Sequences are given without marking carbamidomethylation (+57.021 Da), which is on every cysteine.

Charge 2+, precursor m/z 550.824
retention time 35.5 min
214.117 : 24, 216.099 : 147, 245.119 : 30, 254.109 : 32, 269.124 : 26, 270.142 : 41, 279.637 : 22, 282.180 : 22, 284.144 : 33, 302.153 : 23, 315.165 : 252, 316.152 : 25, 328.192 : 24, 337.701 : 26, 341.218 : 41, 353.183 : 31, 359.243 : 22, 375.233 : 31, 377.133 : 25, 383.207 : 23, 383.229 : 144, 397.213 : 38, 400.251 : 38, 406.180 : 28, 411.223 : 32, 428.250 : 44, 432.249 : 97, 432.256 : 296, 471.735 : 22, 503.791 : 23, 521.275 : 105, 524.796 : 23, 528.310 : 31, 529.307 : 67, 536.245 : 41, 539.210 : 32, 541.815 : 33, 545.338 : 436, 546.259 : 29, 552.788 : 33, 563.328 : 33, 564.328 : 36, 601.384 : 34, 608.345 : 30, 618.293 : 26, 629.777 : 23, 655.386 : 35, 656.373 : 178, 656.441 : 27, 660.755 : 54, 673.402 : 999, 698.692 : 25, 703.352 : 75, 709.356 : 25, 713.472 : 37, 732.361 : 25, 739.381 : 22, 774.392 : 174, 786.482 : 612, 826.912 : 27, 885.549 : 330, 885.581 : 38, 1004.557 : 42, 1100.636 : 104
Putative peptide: TNVIQLGLSR
ID confidence: 99%
Modifications: none
Bonds covered: 6 of 9
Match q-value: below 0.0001
Order not fixed by the main ion series: T1-N2, L8-R10
Marked peaks: internal-NV 214.117, b(2)+ 216.099, b(3)+ 315.165, y(6)-H2O++ 328.192, internal-VIQ 341.218, y(3)+ 375.233, b(4)-NH3+ 411.223, b(4)+ 428.250, y(4)+ 432.256, y(5)-NH3+ 528.310, p-H2O++ 541.815, y(5)+ 545.338, y(6)-H2O+ 655.386, y(6)-NH3+ 656.373, y(6)+ 673.402, y(7)+ 786.482, y(8)+ 885.549, p+ 1100.636

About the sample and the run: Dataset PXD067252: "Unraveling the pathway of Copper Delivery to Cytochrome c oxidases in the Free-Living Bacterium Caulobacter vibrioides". The biological material was derived from Caulobacter vibrioides NA1000. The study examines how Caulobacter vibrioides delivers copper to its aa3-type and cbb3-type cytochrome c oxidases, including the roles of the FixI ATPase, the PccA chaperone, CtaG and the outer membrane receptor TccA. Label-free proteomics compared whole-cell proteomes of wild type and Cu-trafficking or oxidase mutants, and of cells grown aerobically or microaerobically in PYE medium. The sample: strain: NA1000; material: whole cells. The peptides come from proteins digested with trypsin. Tandem mass spectra were obtained on timsTOF Pro.